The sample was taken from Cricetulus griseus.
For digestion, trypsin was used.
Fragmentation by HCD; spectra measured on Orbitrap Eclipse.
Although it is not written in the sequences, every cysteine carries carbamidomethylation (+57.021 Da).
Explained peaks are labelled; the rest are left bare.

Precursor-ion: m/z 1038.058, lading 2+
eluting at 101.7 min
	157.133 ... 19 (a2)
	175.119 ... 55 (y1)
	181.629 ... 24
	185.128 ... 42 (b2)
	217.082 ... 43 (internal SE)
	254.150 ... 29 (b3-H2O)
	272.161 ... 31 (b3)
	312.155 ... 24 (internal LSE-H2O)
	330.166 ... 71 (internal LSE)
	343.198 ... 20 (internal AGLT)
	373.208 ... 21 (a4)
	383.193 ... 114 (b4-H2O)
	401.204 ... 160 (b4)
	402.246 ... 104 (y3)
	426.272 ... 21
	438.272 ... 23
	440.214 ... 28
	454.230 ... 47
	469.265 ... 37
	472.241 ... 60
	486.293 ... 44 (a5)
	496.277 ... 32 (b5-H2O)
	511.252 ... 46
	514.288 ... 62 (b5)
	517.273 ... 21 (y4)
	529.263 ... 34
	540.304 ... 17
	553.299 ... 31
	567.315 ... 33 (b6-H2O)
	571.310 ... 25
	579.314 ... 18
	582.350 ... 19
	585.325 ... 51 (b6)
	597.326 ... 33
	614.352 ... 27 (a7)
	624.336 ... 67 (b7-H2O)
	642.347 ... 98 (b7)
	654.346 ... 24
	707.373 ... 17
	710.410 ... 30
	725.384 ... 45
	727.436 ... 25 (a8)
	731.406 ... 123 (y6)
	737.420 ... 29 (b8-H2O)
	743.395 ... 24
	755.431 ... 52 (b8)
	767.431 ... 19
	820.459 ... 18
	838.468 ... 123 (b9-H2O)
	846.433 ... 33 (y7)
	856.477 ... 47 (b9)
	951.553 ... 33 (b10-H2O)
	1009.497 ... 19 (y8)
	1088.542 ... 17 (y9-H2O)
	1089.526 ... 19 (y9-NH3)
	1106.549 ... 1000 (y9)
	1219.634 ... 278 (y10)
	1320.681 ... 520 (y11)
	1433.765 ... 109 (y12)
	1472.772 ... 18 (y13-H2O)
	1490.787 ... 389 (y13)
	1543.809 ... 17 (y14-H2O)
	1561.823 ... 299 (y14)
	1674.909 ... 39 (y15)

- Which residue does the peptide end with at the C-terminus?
  Arginine, written R.

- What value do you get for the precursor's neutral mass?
  By the relation M = (m/z − 1.00728) × 2, M is 2074.101 Da.

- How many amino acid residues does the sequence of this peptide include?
  Length: 19 residues.

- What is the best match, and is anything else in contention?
  1. ALSEIAGLTLPYDTLDQVR [99%]

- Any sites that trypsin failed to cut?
  No missed cleavages.

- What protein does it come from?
  NADH-ubiquinone oxidoreductase 75 kDa subunit, mitochondrial (Ndufs1, G3HDL7), residues 625 to 643.